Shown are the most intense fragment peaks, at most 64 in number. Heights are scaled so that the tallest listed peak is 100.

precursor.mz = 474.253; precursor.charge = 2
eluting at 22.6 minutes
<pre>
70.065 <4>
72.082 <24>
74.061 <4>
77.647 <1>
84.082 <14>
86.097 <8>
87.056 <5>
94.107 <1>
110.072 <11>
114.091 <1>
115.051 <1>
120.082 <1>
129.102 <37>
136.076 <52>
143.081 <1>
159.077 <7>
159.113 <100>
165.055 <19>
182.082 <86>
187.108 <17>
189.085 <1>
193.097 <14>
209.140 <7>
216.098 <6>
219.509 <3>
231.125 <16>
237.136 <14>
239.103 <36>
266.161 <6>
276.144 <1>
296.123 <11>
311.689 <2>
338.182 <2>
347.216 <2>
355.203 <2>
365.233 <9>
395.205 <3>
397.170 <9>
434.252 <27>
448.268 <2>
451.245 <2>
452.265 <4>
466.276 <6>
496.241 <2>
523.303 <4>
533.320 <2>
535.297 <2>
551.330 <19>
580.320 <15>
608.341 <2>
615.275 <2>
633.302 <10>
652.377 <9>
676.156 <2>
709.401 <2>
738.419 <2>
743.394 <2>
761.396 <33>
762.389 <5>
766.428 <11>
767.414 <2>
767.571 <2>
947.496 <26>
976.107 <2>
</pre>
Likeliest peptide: SVKHVTGGY (99%)
Molecular formula: C42H66N12O13
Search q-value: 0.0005
Protein match: Sorting nexin-30 (SNX30, Q5VWJ9)
Protein positions: 225-233
Organism: Homo sapiens
Measured neutral mass: 946.491 Da
Order not fixed by the main ion series: S1-V2
Explained peaks:
<pre>
70.065 <4> n/a
72.082 <24> Imm-V
74.061 <4> Imm-T
77.647 <1> n/a
84.082 <14> Imm-K-NH3
86.097 <8> n/a
87.056 <5> internal-GG-CO
94.107 <1> n/a
110.072 <11> Imm-H
114.091 <1> n/a
115.051 <1> internal-GG
120.082 <1> n/a
129.102 <37> n/a
136.076 <52> Imm-Y
143.081 <1> n/a
159.077 <7> internal-TG
159.113 <100> a2
165.055 <19> n/a
182.082 <86> y1
187.108 <17> b2
189.085 <1> n/a
193.097 <14> n/a
209.140 <7> internal-HV-CO
216.098 <6> internal-TGG
219.509 <3> n/a
231.125 <16> n/a
237.136 <14> internal-HV
239.103 <36> y2
266.161 <6> internal-KH
276.144 <1> n/a
296.123 <11> y3
311.689 <2> n/a
338.182 <2> internal-HVT
347.216 <2> n/a
355.203 <2> b7²⁺
365.233 <9> internal-VKH
395.205 <3> internal-HVTG
397.170 <9> y4
434.252 <27> b4-H2O
448.268 <2> n/a
451.245 <2> n/a
452.265 <4> b4
466.276 <6> internal-KHVT
496.241 <2> y5
523.303 <4> n/a
533.320 <2> b5-H2O
535.297 <2> n/a
551.330 <19> b5
580.320 <15> n/a
608.341 <2> n/a
615.275 <2> n/a
633.302 <10> y6
652.377 <9> b6
676.156 <2> n/a
709.401 <2> b7
738.419 <2> n/a
743.394 <2> y7-H2O
761.396 <33> y7
762.389 <5> n/a
766.428 <11> b8
767.414 <2> n/a
767.571 <2> n/a
947.496 <26> precursor
976.107 <2> n/a
</pre>

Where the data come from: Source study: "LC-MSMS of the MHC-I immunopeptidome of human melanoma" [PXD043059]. Species of origin: Homo sapiens. Protease digestion: not performed. The experiment used orbitrap as its mass spectrometer.